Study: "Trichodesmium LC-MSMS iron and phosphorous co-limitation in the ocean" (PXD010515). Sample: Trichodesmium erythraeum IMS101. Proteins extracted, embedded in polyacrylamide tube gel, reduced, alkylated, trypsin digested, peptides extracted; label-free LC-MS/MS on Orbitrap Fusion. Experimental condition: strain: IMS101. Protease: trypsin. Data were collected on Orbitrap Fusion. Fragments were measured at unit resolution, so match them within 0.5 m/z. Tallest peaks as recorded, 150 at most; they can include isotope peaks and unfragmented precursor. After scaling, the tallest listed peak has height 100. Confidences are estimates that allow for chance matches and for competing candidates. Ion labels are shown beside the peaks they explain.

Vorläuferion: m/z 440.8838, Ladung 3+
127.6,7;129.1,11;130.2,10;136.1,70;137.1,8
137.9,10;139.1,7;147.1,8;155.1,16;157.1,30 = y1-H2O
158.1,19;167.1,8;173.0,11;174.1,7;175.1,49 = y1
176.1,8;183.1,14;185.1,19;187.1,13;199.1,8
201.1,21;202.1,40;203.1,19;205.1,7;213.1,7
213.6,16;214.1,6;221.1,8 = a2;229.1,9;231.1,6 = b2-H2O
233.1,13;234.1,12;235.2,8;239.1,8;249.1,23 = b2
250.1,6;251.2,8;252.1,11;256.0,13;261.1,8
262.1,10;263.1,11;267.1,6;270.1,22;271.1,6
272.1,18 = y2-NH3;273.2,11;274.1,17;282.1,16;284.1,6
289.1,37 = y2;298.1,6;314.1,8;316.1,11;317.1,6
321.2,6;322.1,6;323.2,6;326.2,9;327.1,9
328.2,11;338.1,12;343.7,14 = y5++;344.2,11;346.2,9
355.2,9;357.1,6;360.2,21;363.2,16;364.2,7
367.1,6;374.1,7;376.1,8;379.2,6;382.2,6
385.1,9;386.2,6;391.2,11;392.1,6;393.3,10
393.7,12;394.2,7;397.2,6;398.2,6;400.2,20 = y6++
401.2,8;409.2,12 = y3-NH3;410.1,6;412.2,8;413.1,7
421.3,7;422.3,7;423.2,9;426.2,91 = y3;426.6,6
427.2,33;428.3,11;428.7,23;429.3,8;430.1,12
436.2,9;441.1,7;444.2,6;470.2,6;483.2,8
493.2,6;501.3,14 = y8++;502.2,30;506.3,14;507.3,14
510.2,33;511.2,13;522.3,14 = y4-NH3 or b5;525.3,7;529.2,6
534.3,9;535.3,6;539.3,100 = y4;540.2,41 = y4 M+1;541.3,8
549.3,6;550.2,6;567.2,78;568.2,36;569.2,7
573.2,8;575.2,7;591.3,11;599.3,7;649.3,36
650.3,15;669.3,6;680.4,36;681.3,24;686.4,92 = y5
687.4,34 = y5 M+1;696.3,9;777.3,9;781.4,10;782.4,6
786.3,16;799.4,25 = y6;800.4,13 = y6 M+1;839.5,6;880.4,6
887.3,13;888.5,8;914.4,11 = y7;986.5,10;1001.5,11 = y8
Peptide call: M(+15.99)TASDLFLHNR [99%]
Chemical formula: C56H89N17O18S | Calculated monoisotopic mass: 1319.6292 Da | Matched intensity: 30% | Protein's organism: Trichodesmium erythraeum